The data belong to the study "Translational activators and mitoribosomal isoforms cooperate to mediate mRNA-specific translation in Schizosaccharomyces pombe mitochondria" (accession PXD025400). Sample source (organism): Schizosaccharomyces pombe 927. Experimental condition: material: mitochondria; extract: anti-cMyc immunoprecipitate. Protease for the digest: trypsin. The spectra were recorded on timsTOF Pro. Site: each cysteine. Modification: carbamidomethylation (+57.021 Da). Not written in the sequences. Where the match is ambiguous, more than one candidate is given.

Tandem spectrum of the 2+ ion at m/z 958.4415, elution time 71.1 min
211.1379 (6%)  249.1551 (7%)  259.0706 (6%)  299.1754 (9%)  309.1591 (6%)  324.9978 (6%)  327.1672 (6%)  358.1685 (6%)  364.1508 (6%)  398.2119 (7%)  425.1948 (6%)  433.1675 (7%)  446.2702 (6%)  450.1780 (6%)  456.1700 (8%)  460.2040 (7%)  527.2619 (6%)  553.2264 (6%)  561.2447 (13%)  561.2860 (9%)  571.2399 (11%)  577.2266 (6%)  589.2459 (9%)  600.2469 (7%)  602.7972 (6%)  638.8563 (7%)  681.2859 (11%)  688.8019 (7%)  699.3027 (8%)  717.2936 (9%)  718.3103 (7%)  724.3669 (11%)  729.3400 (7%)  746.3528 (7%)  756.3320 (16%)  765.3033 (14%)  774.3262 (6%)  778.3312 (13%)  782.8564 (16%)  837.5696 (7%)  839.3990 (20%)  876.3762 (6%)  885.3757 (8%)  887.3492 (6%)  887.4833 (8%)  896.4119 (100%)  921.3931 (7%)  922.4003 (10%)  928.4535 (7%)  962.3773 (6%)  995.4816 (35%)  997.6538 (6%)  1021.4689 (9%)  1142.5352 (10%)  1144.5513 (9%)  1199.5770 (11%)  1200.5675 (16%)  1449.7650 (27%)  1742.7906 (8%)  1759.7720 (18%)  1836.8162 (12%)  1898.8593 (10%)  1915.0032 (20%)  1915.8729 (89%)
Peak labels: 327.1672 = b(4)-H2O; 446.2702 = y(4); 460.2040 = b(5); 571.2399 = b(6)-H2O; 589.2459 = b(6); 699.3027 = b(7)-H2O; 717.2936 = b(7); 724.3669 = y(6); 774.3262 = b(8); 839.3990 = y(7); 896.4119 = y(8); 921.3931 = b(9); 995.4816 = y(9); 1142.5352 = y(10); 1199.5770 = y(11); 1759.7720 = y(16); 1915.8729 = p
Proposed peptide: GVSTDEQGFVGDYDALSR [99%]
Monoisotopic mass: 1914.8595 Da
Backbone bonds with an ion: 10 of 17
Protein: ADP-ribosylation factor guanine nucleotide-exchange factor sec72 (sec72, Q9P7V5)
Protein positions: 651-668
Precursor neutral mass: 1914.868 Da
Order taken from the database: G1-V2, S3-D5, Y13-D14, A15-R18